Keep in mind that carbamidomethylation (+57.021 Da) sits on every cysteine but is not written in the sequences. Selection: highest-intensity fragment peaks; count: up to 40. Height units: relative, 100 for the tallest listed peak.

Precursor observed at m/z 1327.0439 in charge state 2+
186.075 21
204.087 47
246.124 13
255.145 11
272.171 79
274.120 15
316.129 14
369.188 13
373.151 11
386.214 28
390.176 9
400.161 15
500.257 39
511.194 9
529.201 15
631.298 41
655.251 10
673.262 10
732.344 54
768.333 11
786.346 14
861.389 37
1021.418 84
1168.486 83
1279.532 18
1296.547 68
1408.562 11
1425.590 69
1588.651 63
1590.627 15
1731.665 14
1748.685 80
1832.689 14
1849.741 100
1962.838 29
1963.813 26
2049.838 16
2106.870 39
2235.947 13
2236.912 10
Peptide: GSSWEGSLTCYEQFCETMNNPR - 99%
PTMs: only the fixed ones
Error: +2.0 ppm
Bonds covered: 15 of 21
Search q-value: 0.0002
Taxon: Dreissena polymorpha
Precursor neutral mass: 2652.073 Da
Identified fragments:
| m/z | ion |
|---|---|
| 272.171 | y2+ |
| 386.214 | y3+ |
| 500.257 | y4+ |
| 631.298 | y5+ |
| 732.344 | y6+ |
| 861.389 | y7+ |
| 1021.418 | y8+ |
| 1168.486 | y9+ |
| 1296.547 | y10+ |
| 1425.590 | y11+ |
| 1588.651 | y12+ |
| 1748.685 | y13+ |
| 1849.741 | y14+ |
| 2049.838 | y16+ |
| 2106.870 | y17+ |
| 255.145 | y2-NH3+ |
| 369.188 | y3-NH3+ |
| 1408.562 | y11-NH3+ |
| 1731.665 | y13-NH3+ |
| 1832.689 | y14-NH3+ |
| 400.161 | b4-H2O+ |
| 529.201 | b5-H2O+ |
| 673.262 | b7-H2O+ |
| 786.346 | b8-H2O+ |
| 246.124 | int SW-CO |
| 274.120 | int SW |
| 316.129 | int WE |
| 373.151 | int WEG |

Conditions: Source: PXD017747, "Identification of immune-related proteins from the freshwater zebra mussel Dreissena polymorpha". The sample derives from Dreissena polymorpha. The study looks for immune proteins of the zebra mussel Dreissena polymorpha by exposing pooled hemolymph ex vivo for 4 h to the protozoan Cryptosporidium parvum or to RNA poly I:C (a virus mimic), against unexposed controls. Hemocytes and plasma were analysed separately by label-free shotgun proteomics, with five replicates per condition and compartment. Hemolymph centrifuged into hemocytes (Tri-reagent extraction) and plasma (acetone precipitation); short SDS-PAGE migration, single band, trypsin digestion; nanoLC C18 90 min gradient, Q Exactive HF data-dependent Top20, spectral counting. The proteins were cleaved with trypsin. Tandem mass spectra were obtained on Q Exactive HF.